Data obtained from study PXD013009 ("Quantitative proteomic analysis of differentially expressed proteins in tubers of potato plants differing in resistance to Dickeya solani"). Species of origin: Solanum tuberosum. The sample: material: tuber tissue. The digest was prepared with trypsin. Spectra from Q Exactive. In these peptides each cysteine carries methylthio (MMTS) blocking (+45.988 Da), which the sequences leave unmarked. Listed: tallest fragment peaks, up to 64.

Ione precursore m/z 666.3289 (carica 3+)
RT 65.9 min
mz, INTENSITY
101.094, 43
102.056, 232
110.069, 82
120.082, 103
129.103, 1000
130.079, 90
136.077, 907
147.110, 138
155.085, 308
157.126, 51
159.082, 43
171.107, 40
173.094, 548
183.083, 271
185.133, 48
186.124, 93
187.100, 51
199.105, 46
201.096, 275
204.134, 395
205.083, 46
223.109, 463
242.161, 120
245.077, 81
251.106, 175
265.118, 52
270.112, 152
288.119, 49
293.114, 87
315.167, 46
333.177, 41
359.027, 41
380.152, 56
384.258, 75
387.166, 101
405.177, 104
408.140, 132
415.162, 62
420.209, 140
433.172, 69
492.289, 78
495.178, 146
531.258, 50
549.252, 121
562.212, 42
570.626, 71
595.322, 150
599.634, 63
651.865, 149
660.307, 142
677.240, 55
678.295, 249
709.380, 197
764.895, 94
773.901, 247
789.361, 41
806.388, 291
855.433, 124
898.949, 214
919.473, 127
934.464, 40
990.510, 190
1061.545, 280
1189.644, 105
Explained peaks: a1+ (102.056), y1-H2O+ (129.103), imm. Y (136.077), a2+ (173.094), y2-H2O+ (186.124), y2+ (204.134), internal ED (245.077), internal YE-CO (265.118), b3+ (288.119), internal YE (293.114), y3-H2O+ (315.167), y3+ (333.177), internal IKAA (384.258), internal YED (408.140), y4+ (420.209), b4-H2O+ (433.172), y5+ (549.252), b5-H2O+ (562.212), y15+++ (570.626), y11++ (595.322), y16+++ (599.634), y12++ (651.865), b6-H2O+ (677.240), y6+ (678.295), y13++ (709.380), y14-H2O++ (764.895), y14++ (773.901), y7-NH3+ (789.361), y7+ (806.388), y15++ (855.433), y16++ (898.949), y8+ (919.473), y17++ (934.464), y9+ (990.510), y10+ (1061.545), y11+ (1189.644)
Likeliest peptide: EASYEDIKAAIKEESEGK 0.98
Formula: C85H137N21O34
Theoretical neutral mass: 1995.9637 Da
Share of listed intensity explained: 67%
Bonds covered: 16 of 17
Precursor neutral mass: 1995.965 Da
Residues the ladder does not order: G17-K18